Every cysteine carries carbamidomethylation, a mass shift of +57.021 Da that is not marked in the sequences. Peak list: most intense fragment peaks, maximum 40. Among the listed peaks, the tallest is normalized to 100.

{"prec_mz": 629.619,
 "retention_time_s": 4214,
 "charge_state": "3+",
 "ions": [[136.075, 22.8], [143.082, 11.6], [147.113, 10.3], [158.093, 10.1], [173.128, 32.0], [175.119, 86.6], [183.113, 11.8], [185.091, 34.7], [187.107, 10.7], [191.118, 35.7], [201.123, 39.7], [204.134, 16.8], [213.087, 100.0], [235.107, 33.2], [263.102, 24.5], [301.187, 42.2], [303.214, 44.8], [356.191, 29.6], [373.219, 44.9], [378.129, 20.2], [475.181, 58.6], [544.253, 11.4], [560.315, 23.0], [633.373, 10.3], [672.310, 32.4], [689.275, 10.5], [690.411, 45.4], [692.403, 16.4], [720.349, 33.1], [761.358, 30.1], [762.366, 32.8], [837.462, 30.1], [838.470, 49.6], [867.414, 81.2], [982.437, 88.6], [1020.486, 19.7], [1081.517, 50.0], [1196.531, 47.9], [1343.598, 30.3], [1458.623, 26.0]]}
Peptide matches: {"ISMPDFDVDFCQEKR": 0.99}
Chemical formula: C81H123N21O27S2
Theoretical neutral mass: 1885.8339 Da
Explained intensity: 67%
Bond coverage: 11 of 14
Observed mass: 1885.835 Da
Order taken from the database: I1-S2, M3-P4, Q12-E13
Labelled peaks: 158.093 y1-NH3; 173.128 a2; 175.119 y1; 183.113 b2-H2O; 185.091 int. PD-CO; 201.123 b2; 213.087 int. PD; 235.107 int. DF-CO; 263.102 int. DF; 303.214 y2; 378.129 int. DFD; 475.181 int. PDFD; 544.253 b5; 560.315 y4; 672.310 y10++; 689.275 int. PDFDVD; 720.349 y5; 867.414 y6; 982.437 y7; 1081.517 y8; 1196.531 y9; 1343.598 y10; 1458.623 y11

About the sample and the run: This one is from Hyphomicrobium sp. MC8b. The sample: strain: MC8b; material: cells; medium: mineral minimal medium; time: exponential phase; genome: PRJEB40967. enzyme=trypsin. Instrument = Q Exactive HF.